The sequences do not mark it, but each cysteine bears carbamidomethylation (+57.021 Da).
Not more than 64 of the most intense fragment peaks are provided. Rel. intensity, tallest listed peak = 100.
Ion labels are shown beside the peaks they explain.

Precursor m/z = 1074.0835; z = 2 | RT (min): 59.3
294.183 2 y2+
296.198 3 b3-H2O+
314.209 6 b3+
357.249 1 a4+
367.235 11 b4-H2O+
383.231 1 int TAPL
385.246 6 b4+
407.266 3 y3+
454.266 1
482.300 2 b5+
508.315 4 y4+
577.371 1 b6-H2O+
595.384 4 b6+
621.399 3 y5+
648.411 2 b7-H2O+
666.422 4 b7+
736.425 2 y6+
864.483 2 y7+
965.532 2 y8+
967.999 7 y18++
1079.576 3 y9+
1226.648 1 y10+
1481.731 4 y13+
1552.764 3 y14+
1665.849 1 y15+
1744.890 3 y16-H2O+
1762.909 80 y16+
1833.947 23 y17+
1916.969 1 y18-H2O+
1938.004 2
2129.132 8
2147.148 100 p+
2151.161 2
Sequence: LVTAPLAN[-17.0265]GTFNTQDLTLFK
Match probability: 70%
Precursor neutral mass: 2146.152 Da

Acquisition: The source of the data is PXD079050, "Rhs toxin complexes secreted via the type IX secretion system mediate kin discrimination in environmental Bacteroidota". The analysed material came from Chryseobacterium nematophagum. Recorded for this sample: material: culture supernatant (secreted proteins); genotype: wild type; time: overnight culture; extract: TCA precipitation. The sample was digested using trypsin. Spectra from timsTOF HT.